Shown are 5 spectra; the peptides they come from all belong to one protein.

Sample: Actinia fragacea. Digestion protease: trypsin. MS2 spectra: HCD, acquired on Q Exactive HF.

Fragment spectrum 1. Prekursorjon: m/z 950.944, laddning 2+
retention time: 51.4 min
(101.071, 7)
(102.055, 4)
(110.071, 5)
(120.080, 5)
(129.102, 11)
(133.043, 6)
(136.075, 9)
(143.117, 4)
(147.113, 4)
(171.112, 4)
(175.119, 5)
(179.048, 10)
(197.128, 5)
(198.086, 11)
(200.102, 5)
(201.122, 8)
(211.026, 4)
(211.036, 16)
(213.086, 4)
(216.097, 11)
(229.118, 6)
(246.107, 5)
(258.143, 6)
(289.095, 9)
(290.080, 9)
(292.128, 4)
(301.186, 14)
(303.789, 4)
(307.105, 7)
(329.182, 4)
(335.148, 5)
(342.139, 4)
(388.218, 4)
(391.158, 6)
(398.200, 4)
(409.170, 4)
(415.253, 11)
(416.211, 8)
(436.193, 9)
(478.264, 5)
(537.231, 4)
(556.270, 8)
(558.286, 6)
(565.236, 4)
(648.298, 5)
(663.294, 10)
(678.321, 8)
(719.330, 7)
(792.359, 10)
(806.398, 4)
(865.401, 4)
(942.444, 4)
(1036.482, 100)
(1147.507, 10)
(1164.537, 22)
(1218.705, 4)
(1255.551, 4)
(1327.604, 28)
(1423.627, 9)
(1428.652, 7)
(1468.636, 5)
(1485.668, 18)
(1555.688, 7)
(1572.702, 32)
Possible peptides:
#1 ASGISGTYQPFNLETC(+57.02)R: 99%
Matched peaks:
- 1036.482: y8
- 1572.702: y13
- 1327.604: y10
- 1164.537: y9
- 1485.668: y12
- 301.186: a4
- 216.097: b3
- 198.086: b3-H2O
- 792.359: y6
- 1147.507: y9-NH3
- 136.075: imm. Y
- 436.193: y3
- 201.122: int IS
- 678.321: y5
- 416.211: b5
- 556.270: b7-H2O
- 1555.688: y13-NH3
- 101.071: imm. Q
- 719.330: b8-H2O
- 1428.652: y11
- 258.143: int SGI
- 133.043: imm. C(cam)
- 335.148: y2
- 246.107: int SGT
- 1468.636: y12-NH3
- 120.080: imm. F
- 175.119: y1
- 398.200: b5-H2O
- 565.236: y4
- 388.218: a5
- 171.112: int GI
- 102.055: imm. E
- 865.401: b9
- 329.182: b4
- 143.117: int GI-CO
- 292.128: int YQ
- 409.170: int SGTY

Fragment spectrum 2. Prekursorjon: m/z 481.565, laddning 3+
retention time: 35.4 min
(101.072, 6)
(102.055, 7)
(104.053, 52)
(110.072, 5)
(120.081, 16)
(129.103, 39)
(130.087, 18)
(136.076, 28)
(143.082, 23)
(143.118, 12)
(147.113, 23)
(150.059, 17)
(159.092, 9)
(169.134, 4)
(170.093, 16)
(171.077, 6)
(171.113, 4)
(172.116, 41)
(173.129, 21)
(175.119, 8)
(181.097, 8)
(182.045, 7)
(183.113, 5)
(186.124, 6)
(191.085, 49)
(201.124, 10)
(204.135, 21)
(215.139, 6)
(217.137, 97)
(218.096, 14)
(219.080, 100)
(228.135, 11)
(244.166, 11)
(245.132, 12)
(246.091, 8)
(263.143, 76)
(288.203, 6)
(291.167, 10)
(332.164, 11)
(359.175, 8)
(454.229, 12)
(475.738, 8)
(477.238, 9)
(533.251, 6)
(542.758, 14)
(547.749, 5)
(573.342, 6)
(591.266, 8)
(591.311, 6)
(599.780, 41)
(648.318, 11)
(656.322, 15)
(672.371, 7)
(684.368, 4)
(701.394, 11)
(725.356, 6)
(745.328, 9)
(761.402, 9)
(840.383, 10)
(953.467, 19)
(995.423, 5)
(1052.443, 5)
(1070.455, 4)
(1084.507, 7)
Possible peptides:
#1 MINMLDRDYSGK: 99%
Matched peaks:
- 217.137: a2
- 104.053: imm. M
- 599.780: y10 2+
- 129.103: y1-H2O
- 136.076: imm. Y
- 147.113: y1
- 204.135: y2
- 953.467: y8
- 130.087: y1-NH3
- 656.322: y11 2+
- 542.758: y9 2+
- 245.132: b2
- 454.229: y4
- 291.167: y3
- 840.383: y7
- 477.238: y8 2+
- 591.266: y10-NH3 2+
- 359.175: b3
- 1084.507: y9
- 725.356: y6
- 186.124: y2-H2O

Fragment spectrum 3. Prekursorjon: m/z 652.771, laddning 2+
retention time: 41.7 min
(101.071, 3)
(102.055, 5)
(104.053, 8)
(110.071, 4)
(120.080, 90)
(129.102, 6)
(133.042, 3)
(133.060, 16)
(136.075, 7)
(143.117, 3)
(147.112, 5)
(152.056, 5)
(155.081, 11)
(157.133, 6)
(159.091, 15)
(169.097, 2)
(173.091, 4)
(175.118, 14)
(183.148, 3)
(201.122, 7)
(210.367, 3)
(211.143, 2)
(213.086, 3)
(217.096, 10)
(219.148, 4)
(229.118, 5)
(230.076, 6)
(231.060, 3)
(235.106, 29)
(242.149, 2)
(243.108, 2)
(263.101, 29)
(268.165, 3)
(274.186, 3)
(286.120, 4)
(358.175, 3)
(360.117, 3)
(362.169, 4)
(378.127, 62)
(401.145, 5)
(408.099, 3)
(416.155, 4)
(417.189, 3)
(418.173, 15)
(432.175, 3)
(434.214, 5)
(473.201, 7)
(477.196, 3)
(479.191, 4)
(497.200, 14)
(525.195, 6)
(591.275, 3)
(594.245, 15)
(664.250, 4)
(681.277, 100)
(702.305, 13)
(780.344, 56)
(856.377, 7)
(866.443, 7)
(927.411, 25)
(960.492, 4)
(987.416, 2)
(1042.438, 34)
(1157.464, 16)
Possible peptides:
#1 FDDFVSC(+57.02)C(+57.02)VR: 99%
Matched peaks:
- 681.277: y5
- 120.080: imm. F
- 378.127: b3
- 780.344: y6
- 1042.438: y8
- 235.106: a2
- 263.101: b2
- 927.411: y7
- 1157.464: y9
- 594.245: y4
- 175.118: y1
- 497.200: a4
- 525.195: b4
- 434.214: y3
- 664.250: y5-NH3
- 362.169: int DFV
- 274.186: y2
- 477.196: int DDFV
- 360.117: b3-H2O
- 408.099: int SC(+57.02)C(+57.02)
- 133.042: imm. C(cam)
- 417.189: y3-NH3
- 231.060: int DD

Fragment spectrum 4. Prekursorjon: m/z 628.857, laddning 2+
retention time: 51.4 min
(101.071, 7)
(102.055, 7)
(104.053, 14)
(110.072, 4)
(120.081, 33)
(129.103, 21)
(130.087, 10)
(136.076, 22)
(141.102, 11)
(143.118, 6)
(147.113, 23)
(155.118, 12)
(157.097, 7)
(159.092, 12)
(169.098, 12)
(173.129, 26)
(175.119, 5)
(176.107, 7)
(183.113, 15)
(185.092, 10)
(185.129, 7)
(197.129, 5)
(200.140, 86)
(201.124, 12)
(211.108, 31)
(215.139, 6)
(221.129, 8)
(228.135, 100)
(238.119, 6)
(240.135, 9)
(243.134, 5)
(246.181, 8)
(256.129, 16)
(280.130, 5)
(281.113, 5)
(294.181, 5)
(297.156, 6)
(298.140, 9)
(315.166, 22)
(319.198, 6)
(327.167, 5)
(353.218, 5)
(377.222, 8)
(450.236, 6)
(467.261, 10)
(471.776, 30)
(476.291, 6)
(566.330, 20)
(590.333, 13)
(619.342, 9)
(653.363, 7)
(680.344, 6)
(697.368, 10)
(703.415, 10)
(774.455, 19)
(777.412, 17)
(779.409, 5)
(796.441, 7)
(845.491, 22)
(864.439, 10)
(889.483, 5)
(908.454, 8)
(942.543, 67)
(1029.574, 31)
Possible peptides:
#1 NLSPAALNVMVK: 99%
Matched peaks:
- 228.135: b2
- 200.140: a2
- 942.543: y9
- 211.108: b2-NH3
- 1029.574: y10
- 471.776: y9 2+
- 173.129: int LS-CO
- 147.113: y1
- 315.166: b3
- 845.491: y8
- 129.103: y1-H2O
- 566.330: int PAALNV
- 774.455: y7
- 256.129: int SPA
- 183.113: int LS-H2O
- 104.053: imm. M
- 590.333: y5
- 201.124: int LS
- 169.098: int PA
- 141.102: int PA-CO
- 703.415: y6
- 130.087: y1-NH3
- 467.261: int PAALN
- 185.092: int SP
- 298.140: b3-NH3
- 240.135: int PAA
- 377.222: y3
- 246.181: y2
- 157.097: int SP-CO
- 185.129: int AL
- 297.156: b3-H2O
- 476.291: y4
- 238.119: int SPA-H2O
- 353.218: int PAAL
- 327.167: int SPAA

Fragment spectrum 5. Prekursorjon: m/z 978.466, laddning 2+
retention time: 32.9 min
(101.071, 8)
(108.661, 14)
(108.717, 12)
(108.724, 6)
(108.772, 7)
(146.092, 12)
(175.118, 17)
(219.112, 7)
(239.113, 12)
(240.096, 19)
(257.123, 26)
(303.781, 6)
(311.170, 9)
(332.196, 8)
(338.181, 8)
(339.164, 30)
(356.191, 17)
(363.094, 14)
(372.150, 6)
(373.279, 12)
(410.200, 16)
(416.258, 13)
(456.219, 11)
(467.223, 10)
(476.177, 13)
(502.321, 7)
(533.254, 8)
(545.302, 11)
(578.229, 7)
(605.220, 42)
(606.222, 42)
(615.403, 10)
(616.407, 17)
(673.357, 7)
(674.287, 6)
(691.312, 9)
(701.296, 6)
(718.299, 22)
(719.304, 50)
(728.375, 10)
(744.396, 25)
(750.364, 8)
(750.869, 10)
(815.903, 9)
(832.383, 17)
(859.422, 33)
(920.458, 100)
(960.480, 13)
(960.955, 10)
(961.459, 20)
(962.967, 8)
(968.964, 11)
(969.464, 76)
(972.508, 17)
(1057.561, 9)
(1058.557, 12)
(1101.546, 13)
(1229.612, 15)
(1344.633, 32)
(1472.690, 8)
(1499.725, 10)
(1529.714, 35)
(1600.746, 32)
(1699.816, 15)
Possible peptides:
#1 QQVAGQDQEIDAQELQR: 90%
Matched peaks:
- 969.464: parent-H2O 2+
- 1529.714: y13
- 859.422: y7
- 1600.746: y14
- 1344.633: y11
- 339.164: b3-NH3
- 257.123: b2
- 744.396: y6
- 240.096: b2-NH3
- 175.118: y1
- 972.508: y8
- 356.191: b3
- 410.200: b4-NH3
- 1229.612: y10
- 1699.816: y15
- 416.258: y3
- 1101.546: y9
- 239.113: b2-H2O
- 545.302: y4
- 467.223: b5-NH3
- 338.181: b3-H2O
- 1472.690: y12
- 101.071: a1
- 673.357: y5
- 372.150: int QDQ

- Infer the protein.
  Sorcin-like isoform X1 (LOC116305206, A0A6P8IVC6, Actinia tenebrosa).

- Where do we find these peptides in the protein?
  QQVAGQDQEIDAQELQR (32-48), ASGISGTYQPFNLETCR (52-68), MINMLDRDYSGK (70-81), NLSPAALNVMVK (127-138), FDDFVSCCVR (148-157).

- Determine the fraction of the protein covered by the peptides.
  They cover 68 of 190 residues (36%).